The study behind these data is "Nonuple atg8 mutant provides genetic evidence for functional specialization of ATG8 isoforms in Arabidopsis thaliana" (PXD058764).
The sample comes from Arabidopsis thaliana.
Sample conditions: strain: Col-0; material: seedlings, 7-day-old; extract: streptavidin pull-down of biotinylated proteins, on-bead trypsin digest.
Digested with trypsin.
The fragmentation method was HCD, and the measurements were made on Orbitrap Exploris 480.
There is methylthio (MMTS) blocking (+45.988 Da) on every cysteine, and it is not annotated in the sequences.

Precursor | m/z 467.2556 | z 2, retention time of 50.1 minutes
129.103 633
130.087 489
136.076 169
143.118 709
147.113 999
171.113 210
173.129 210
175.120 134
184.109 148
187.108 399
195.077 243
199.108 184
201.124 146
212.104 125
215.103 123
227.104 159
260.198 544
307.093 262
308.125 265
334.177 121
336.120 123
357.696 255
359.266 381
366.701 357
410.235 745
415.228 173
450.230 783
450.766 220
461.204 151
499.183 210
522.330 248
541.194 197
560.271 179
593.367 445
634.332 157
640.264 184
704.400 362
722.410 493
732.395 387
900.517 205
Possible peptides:
1. NPEAYVLK	0.99
Calculated monoisotopic mass: 932.4967 Da | Explained intensity: 54% | Bond coverage: 7 of 7 | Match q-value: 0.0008 | Observed mass: 932.497 Da | Residues whose order the peaks leave open: none
Peak assignments:
129.103 633 y1-H2O
130.087 489 y1-NH3
136.076 169 imm(Y)
143.118 709 ?
147.113 999 y1
171.113 210 ?
173.129 210 ?
175.120 134 ?
184.109 148 a2
187.108 399 ?
195.077 243 b2-NH3
199.108 184 int(PE-CO)
201.124 146 ?
212.104 125 b2
215.103 123 ?
227.104 159 int(PE)
260.198 544 y2
307.093 262 ?
308.125 265 ?
334.177 121 int(AYV)
336.120 123 ?
357.696 255 ?
359.266 381 y3
366.701 357 ?
410.235 745 y7++
415.228 173 ?
450.230 783 ?
450.766 220 ?
461.204 151 int(PEAY)
499.183 210 ?
522.330 248 y4
541.194 197 ?
560.271 179 int(PEAYV)
593.367 445 y5
634.332 157 ?
640.264 184 ?
704.400 362 y6-H2O
722.410 493 y6
732.395 387 ?
900.517 205 ?